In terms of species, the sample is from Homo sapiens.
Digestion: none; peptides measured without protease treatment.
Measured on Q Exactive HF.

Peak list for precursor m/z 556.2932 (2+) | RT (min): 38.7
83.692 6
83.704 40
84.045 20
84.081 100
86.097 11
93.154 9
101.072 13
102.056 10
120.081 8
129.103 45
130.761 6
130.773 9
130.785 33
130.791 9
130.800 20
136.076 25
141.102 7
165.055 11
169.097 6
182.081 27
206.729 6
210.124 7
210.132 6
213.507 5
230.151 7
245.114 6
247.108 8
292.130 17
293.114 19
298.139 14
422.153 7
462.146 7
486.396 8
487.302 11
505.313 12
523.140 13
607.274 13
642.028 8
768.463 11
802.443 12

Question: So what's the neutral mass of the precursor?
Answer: 1110.572 Da, from (m/z − 1.00728) × 2.

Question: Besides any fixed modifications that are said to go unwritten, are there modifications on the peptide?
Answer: The answer is no.

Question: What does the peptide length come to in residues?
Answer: It contains 9 residues.

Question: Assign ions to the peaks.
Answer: 84.045 imm. E-H2O, 84.081 imm. K-NH3, 101.072 imm. Q, 102.056 imm. E, 120.081 imm. F, 136.076 imm. Y, 182.081 y1, 230.151 b2, 292.130 y2-H2O, 293.114 y2-NH3, 298.139 internal-PAE, 422.153 y3-NH3, 487.302 b4-H2O, 505.313 b4, 607.274 y5, 802.443 b7

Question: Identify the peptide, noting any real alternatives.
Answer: KTKFPAEQY
Confidence in the match: near certain, 99%

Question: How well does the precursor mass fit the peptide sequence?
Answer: The error is +0.8 ppm relative to the theoretical m/z of 556.2928.

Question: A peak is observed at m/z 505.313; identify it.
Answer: At m/z 505.313: b4, corresponding to the first 4 residues (KTKF), charge 1+.

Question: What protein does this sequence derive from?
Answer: Translin (TSN, Q15631), residues 76 to 84.